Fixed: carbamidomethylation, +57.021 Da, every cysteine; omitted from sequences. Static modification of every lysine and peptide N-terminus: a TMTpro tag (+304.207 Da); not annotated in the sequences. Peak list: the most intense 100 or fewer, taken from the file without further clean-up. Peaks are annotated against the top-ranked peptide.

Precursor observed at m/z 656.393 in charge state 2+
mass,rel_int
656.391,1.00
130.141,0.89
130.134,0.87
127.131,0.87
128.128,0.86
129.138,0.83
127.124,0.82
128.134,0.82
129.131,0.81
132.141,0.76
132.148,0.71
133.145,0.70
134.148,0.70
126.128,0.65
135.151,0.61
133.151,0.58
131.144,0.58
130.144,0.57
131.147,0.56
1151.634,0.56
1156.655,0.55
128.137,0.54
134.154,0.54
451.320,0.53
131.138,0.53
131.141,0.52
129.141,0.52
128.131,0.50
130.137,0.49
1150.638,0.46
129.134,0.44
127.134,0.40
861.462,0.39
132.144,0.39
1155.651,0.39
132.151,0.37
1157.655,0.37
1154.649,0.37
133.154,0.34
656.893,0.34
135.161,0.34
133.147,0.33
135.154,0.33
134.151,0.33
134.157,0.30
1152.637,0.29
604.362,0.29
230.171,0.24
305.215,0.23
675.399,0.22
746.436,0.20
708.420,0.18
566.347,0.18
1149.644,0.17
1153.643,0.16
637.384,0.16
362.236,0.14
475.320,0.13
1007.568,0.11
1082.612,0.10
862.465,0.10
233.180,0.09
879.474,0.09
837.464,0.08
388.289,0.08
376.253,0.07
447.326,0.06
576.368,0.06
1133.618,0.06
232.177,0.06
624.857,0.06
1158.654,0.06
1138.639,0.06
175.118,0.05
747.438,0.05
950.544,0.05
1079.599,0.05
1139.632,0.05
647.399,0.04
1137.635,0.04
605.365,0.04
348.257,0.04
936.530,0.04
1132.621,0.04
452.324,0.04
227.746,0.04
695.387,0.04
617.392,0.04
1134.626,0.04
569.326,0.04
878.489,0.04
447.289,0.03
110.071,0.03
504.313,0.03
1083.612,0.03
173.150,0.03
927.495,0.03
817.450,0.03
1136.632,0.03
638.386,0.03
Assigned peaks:
ion	m/z
y1	451.32
y2	566.35
y3	637.38
y4	708.42
y5	837.46
y6	950.54
b1	362.24
b2	475.32
b3	604.36
b4	675.40
b5	746.44
b6	861.46
a2	447.33
a3	576.37
precursor^2	656.39
whole tag	305.22
reporter ion	126.13
reporter ion	127.12
reporter ion	127.13
reporter ion	127.13
reporter ion	128.13
reporter ion	128.13
reporter ion	128.13
reporter ion	128.14
reporter ion	129.13
reporter ion	129.13
reporter ion	129.14
reporter ion	129.14
reporter ion	130.13
reporter ion	130.14
reporter ion	130.14
reporter ion	130.14
reporter ion	131.14
reporter ion	131.14
reporter ion	131.14
reporter ion	131.15
reporter ion	132.14
reporter ion	132.14
reporter ion	132.15
reporter ion	132.15
reporter ion	133.15
reporter ion	133.15
reporter ion	133.15
reporter ion	133.15
reporter ion	134.15
reporter ion	134.15
reporter ion	134.15
reporter ion	134.16
reporter ion	135.15
reporter ion	135.15
reporter ion	135.16
y1+i	452.32
b3+i	605.37
y3+i	638.39
precursor^2+i	656.89
b5+i	747.44
b6+i	862.47
Best candidate: GLEAADK
ID confidence: 98%
Modifications: only the fixed ones
Formula: C45[13C]14H100N10[15N]4O18
Theoretical neutral mass: 1310.7691 Da
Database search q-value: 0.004
Taxon: Homo sapiens
Order not shown by the fragments: none

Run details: The sample was sourced from Homo sapiens. Sample conditions: material: cells. Cleavage enzyme: trypsin. Fragmented by HCD.